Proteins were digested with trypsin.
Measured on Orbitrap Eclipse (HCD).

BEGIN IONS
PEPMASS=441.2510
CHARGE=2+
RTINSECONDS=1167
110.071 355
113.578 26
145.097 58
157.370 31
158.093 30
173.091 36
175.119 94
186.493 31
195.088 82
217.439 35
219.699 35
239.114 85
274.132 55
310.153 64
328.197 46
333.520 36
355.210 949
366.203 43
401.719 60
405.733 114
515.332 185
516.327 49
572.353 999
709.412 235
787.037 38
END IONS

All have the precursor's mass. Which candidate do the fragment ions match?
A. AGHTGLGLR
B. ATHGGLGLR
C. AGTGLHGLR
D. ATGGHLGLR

B. Matched b and y ions stand at 3 for A, 8 for B, 2 for C and 5 for D.

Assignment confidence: secure
Labelled peaks: imm H = 110.071 | a2+ = 145.097 | y1-NH3+ = 158.093 | b2+ = 173.091 | y1+ = 175.119 | int HG = 195.088 | int TH = 239.114 | b3+ = 310.153 | y3-NH3+ = 328.197 | y7++ = 355.210 | y8++ = 405.733 | y5+ = 515.332 | y6+ = 572.353 | y7+ = 709.412